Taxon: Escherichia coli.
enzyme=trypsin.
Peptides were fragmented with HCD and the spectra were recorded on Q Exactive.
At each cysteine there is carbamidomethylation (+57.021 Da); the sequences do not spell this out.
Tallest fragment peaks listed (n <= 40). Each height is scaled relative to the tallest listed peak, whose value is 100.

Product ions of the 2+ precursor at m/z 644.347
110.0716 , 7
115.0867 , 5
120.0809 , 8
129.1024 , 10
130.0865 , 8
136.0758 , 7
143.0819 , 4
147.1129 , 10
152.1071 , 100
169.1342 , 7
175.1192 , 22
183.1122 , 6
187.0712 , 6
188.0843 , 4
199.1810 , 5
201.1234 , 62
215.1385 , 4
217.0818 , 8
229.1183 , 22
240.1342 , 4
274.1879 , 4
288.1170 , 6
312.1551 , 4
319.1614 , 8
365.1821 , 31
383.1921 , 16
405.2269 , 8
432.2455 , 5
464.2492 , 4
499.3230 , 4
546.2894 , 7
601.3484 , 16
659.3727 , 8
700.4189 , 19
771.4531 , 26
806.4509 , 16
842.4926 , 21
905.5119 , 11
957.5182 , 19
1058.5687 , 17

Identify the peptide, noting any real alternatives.
EGK(+68.03)VFLNIGDK
Estimated probability: 90%

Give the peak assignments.
imm(F): 120.08
y1-H2O: 129.10
y1-NH3: 130.09
y1: 147.11
b2: 187.07
y3: 319.16
b3-H2O: 365.18
b3: 383.19
y4: 432.25
b4-H2O: 464.25
y5: 546.29
y6: 659.37
y8: 905.51

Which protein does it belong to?
Pyruvate kinase II (pykA, P21599), residues 83 to 93.

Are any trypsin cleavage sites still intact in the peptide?
It has none.